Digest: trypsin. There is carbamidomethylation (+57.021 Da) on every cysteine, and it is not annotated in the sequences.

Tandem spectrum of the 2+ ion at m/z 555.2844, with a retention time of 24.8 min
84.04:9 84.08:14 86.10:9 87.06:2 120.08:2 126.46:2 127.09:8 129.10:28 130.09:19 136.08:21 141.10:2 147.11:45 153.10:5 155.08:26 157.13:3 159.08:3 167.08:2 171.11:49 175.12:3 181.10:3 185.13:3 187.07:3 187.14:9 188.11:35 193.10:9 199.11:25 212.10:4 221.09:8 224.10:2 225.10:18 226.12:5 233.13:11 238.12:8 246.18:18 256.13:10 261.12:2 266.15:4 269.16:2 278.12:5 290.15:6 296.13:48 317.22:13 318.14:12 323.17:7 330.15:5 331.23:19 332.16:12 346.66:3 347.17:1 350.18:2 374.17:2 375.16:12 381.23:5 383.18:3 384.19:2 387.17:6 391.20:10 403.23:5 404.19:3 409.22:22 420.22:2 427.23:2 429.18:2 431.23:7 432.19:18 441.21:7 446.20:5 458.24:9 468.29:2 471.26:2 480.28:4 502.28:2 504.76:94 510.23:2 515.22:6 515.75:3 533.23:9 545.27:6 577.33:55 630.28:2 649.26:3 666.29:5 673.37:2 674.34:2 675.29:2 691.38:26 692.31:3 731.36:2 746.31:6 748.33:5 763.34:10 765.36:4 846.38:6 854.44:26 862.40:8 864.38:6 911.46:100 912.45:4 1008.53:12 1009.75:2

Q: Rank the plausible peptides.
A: TPGYNPYAVK (confidence 0.99)

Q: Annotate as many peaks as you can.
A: 84.08 (K-NH3 immonium), 87.06 (N immonium), 127.09 (int PG-CO), 129.10 (y1-H2O), 130.09 (y1-NH3), 136.08 (Y immonium), 147.11 (y1), 155.08 (int PG), 171.11 (a2), 181.10 (b2-H2O), 193.10 (int GY-CO), 199.11 (b2), 212.10 (int NP), 221.09 (int GY), 233.13 (int PY-CO), 238.12 (b3-H2O), 246.18 (y2), 256.13 (b3), 261.12 (int PY), 317.22 (y3), 318.14 (int PGY), 332.16 (int PYA), 375.16 (int YNP), 431.23 (int PYAV), 432.19 (int PGYN), 446.20 (int NPYA), 480.28 (y4), 504.76 (y9(2+)), 515.22 (b5-H2O), 533.23 (b5), 577.33 (y5), 630.28 (b6), 674.34 (y6-NH3), 691.38 (y6), 692.31 (int PGYNPY), 846.38 (b8-H2O), 854.44 (y7), 864.38 (b8), 911.46 (y8)

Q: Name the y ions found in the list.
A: y1, y2, y3, y4, y5, y6, y7, y8 and y9.

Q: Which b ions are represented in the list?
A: b2, b3, b5, b6 and b8.